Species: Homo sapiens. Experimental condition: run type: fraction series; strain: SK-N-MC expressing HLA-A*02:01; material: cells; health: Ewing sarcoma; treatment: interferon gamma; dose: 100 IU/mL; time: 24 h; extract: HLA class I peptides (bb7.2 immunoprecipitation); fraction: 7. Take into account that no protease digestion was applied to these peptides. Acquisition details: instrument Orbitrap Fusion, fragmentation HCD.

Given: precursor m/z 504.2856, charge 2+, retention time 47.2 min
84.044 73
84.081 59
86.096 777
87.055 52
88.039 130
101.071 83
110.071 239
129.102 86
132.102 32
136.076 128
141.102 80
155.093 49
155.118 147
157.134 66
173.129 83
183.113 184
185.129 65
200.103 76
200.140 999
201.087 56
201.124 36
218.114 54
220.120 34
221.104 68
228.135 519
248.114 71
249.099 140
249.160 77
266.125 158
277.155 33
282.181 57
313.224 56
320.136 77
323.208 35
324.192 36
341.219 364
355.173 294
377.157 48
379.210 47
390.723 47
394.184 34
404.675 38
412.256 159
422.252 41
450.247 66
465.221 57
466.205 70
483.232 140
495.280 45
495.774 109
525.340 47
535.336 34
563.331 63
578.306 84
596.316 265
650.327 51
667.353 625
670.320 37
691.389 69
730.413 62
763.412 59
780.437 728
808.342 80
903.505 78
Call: NLLAIQHQA
Estimated confidence: 99%
Theoretical neutral mass: 1006.5560 Da
Matched intensity: 75%
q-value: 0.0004
Protein: Angiomotin-like protein 1 (AMOTL1, Q8IY63)
Precursor neutral mass: 1006.557 Da
Order not fixed by the main ion series: N1-L2, Q8-A9
Peak assignments: 84.044 Imm-Q-NH3 | 86.096 Imm-L/I | 87.055 a1 | 101.071 Imm-Q | 110.071 Imm-H | 157.134 internal-LA-CO | 185.129 internal-LA | 200.103 y2-H2O | 200.140 a2 | 201.087 y2-NH3 | 218.114 y2 | 228.135 b2 | 266.125 internal-QH | 313.224 a3 | 323.208 b3-H2O | 324.192 b3-NH3 | 341.219 b3 | 355.173 y3 | 379.210 internal-IQH | 390.723 y7++ | 394.184 internal-QHQ | 412.256 b4 | 450.247 internal-AIQH | 465.221 y4-H2O | 466.205 y4-NH3 | 483.232 y4 | 495.280 precursor-H2O++ | 495.774 precursor-NH3++ | 525.340 b5 | 596.316 y5 | 650.327 y6-NH3 | 667.353 y6 | 763.412 y7-NH3 | 780.437 y7